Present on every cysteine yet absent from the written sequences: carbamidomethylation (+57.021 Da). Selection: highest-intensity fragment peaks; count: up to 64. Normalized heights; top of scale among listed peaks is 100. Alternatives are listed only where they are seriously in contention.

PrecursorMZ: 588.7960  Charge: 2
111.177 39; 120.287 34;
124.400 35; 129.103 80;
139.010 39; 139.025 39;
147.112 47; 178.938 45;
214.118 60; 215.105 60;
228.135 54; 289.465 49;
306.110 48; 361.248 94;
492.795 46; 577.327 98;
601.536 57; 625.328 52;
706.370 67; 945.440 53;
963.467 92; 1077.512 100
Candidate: VNEQESQ[Deamidated]TLK
How sure: 98%
Close rivals: none found
PTMs: deamidation on Q7 | Molecular formula: C48H81N13O21 | Monoisotopic mass: 1175.5670 Da | Precursor error: +8.9 ppm | Backbone bonds with an ion: 6 of 9 | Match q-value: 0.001 | Neutral mass: 1175.577 Da | Residues whose order the peaks leave open: E3-Q4, S6-Q7, T8-L9
Fragment annotation: y1-H2O at 129.103, y1 at 147.112, b2 at 214.118, y3 at 361.248, y5 at 577.327, y6 at 706.370, y8-H2O at 945.440, y8 at 963.467, y9 at 1077.512

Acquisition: Proteolytic enzyme: trypsin. Acquisition: HCD on Orbitrap Fusion Lumos.